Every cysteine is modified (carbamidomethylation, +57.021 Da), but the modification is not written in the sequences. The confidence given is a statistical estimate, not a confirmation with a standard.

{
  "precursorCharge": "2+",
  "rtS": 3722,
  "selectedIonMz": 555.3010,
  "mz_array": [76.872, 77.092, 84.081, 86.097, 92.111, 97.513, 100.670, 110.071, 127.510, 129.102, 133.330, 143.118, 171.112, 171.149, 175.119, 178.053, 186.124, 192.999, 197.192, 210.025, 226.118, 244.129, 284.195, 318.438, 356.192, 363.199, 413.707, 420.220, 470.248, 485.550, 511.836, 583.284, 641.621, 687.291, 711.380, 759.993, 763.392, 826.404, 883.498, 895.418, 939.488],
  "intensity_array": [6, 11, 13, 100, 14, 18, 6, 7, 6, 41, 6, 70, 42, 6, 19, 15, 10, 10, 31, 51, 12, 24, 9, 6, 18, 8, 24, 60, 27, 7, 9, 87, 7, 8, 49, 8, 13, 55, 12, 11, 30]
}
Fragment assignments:
175.119 → y1 +R
363.199 → y3 +TS
420.220 → y4 +G
583.284 → y5 +Y
711.380 → y6 +K
356.192 → y6^2
826.404 → y7 +D
413.707 → y7^2
939.488 → y8 +L
470.248 → y8^2
171.112 → b2 +GL
284.195 → b3 +L
143.118 → a2
244.129 → DK internal
84.081 → immonium K-17
86.097 → immonium L/I
Rank 1: GLLDKYGTSR (99%)
Molecular formula: C48H80N14O16
Calculated mass: 1108.5877 Da
Precursor mass error: -0.2 ppm
Share of listed intensity explained: 66%
Cleavages seen: 7 of 9
Neutral mass: 1108.587 Da

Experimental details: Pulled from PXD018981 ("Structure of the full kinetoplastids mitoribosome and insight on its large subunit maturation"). Species in the dataset: Leishmania tarentolae and Trypanosoma cruzi cruzi. Digest: trypsin. MS/MS acquired on Q Exactive.